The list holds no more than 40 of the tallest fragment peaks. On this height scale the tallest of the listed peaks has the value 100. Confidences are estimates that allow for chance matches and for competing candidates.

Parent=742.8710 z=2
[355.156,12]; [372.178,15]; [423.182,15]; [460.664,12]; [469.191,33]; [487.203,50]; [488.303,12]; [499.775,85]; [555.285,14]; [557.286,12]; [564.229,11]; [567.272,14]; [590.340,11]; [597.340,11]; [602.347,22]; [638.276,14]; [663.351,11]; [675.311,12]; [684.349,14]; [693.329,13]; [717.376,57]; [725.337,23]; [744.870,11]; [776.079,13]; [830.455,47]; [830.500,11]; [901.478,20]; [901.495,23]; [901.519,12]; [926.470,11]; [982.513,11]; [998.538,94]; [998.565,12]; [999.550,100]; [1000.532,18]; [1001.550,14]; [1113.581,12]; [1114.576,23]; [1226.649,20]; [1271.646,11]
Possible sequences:
1. EELDPALDNVLEK - firm, 99%
Intensity explained: 62%
Backbone bonds with an ion: 8 of 12
Stretches of unproven order: V10-K13
Labelled peaks:
488.303  y4
602.347  y5 +N
717.376  y6 +D
830.455  y7 +L
901.495  y8 +A
998.538  y9 +P
499.775  y9^2
1113.581  y10 +D
557.286  y10^2
1226.649  y11 +L
372.178  b3 +EEL
487.203  b4 +D
469.191  b4-H2O
999.550  y9 M+1

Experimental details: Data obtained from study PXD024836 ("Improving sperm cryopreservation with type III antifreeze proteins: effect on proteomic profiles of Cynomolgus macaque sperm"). Sample details: organism: Macaca fascicularis; material: sperm. The proteins underwent trypsin digestion. Spectrometer: timsTOF Pro.